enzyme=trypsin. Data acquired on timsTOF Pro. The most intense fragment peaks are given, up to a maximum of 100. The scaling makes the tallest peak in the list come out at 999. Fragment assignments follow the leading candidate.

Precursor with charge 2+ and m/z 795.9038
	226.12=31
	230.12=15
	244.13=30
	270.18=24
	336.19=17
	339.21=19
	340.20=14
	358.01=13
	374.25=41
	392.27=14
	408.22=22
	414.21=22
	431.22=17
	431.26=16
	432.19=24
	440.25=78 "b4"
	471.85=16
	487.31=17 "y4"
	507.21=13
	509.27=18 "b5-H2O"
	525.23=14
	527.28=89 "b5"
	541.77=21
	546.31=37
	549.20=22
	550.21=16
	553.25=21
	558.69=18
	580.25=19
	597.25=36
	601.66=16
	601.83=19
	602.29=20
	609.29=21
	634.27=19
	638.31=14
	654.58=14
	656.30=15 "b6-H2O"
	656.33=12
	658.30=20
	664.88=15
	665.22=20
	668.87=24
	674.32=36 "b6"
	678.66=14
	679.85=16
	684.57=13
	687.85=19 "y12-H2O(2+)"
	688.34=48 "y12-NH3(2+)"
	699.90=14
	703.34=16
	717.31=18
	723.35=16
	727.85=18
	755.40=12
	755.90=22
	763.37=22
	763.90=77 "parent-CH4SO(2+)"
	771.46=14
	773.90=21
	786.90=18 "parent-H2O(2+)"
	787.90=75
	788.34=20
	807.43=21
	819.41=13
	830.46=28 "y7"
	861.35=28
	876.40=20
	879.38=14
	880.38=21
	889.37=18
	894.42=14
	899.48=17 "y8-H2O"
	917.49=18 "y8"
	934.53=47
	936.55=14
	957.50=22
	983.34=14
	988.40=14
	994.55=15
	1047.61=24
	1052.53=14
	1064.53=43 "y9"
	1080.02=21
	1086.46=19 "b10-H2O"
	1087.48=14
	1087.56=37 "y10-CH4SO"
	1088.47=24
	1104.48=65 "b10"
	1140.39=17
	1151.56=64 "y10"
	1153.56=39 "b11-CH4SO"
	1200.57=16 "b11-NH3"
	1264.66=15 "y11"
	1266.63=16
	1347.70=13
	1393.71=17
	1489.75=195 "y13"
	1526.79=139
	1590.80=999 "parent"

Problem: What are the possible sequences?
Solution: TPQISM[+15.9949]SDIDLNLK, probability 99%

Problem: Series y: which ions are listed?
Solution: y4, y7, y8, y9, y10, y11 and y13.

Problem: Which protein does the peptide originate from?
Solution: AHNAK nucleoprotein (AHNAK, A0A3Q1NE82), residues 4258 to 4271.

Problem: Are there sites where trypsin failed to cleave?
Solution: The peptide contains none.